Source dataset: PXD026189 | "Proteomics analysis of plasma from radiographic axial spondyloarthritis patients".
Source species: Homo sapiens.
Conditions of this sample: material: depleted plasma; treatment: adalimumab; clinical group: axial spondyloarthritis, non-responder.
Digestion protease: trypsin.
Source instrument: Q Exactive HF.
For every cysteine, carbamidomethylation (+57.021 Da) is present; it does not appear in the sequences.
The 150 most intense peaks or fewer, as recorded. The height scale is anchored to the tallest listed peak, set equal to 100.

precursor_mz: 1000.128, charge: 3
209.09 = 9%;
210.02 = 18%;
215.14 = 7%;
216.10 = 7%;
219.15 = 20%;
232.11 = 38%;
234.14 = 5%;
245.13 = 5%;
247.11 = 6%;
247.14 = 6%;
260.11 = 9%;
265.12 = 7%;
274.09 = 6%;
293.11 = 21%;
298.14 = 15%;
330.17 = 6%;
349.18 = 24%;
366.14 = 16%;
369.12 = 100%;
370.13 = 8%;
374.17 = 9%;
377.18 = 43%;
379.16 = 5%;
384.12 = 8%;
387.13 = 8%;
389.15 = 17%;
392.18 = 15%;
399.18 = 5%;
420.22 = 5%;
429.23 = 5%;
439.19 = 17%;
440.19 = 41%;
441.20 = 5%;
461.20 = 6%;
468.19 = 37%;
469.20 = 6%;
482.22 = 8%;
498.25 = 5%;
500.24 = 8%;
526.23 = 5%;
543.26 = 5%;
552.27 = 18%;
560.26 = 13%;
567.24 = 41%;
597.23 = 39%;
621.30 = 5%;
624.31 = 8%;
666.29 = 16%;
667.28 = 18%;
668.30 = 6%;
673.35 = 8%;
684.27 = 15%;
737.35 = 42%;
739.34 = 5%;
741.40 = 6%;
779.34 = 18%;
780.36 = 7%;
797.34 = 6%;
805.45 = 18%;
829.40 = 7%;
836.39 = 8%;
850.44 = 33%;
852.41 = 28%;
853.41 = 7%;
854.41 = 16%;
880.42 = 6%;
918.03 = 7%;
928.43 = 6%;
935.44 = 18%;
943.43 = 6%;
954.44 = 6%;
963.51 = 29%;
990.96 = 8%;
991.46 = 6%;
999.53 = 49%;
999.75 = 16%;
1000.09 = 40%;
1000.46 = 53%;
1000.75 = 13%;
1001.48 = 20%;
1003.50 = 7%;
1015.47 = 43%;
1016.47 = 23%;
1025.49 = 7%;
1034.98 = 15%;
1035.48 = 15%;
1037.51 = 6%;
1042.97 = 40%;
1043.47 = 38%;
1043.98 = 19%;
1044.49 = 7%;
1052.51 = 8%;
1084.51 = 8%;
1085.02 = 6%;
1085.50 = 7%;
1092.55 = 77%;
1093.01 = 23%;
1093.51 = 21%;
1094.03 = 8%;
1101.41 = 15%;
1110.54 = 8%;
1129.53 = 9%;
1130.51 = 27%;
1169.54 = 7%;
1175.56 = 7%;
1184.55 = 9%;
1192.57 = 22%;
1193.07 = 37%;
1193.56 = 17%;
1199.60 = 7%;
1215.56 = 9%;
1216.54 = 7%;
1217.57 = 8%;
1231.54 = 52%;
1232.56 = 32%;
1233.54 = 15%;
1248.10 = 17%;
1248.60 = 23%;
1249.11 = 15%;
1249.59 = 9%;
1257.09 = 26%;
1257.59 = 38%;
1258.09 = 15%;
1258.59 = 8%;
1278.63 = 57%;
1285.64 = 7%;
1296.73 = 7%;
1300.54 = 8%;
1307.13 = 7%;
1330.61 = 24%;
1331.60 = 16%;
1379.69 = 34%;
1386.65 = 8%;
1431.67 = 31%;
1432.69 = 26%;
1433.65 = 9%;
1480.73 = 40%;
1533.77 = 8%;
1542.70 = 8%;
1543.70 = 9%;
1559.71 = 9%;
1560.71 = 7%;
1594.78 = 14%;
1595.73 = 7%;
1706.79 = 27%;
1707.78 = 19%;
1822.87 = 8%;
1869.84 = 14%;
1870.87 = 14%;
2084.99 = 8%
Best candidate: EPCVESLVSQYFQTVTDYGKDLM(diox)EK (strong, 90%)
Modifications: dioxidation on M23; Molecular formula: C130H200N30O47S2; Intensity explained: 41%; Cleavages seen: 16 of 24; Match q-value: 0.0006; Organism: Homo sapiens; Residues the ladder does not order: E1-P2, S6-V8, S9-Q10, G19-D21, M23-K25
Explained peaks: 439.19: y(3) | 552.27: y(4) | 852.41: y(7) | 1015.47: y(8) | 1130.51: y(9) | 1231.54: y(10) | 1330.61: y(11) | 1431.67: y(12) | 1559.71: y(13) | 780.36: y(13) 2+ | 1706.79: y(14) | 1869.84: y(15) | 935.44: y(15) 2+ | 1042.97: y(17) 2+ | 1192.57: y(20) 2+ | 1257.09: y(21) 2+ | 1386.65: y(23) 2+ | 387.13: b(3) | 1129.53: b(10) | 1542.70: y(13)-NH3 | 990.96: y(16)-NH3 2+ | 1248.10: y(21)-H2O 2+ | 209.09: b(2)-H2O | 369.12: b(3)-H2O | 468.19: b(4)-H2O | 597.23: b(5)-H2O | 684.27: b(6)-H2O | 797.34: b(7)-H2O | 1215.56: b(21)-NH3 2+ | 330.17: ESL internal | 377.18: FQT internal | 379.16: SQY internal | 389.15: CVE internal | 526.23: SQYF internal | 370.13: b(3)-H2O isotope | 469.20: b(4)-H2O isotope | 853.41: y(7) isotope | 991.46: y(16)-NH3 2+ isotope | 1016.47: y(8) isotope | 1043.47: y(17) 2+ isotope | 1193.07: y(20) 2+ isotope | 1193.56: y(20) 2+ 2nd isotope | 1248.60: y(21)-H2O 2+ isotope | 1249.11: y(21)-H2O 2+ 2nd isotope | 1257.59: y(21) 2+ isotope | 1258.09: y(21) 2+ 2nd isotope | 1258.59: y(21) 2+ 3rd isotope | 1543.70: y(13)-NH3 isotope | 1560.71: y(13) isotope | 1707.78: y(14) isotope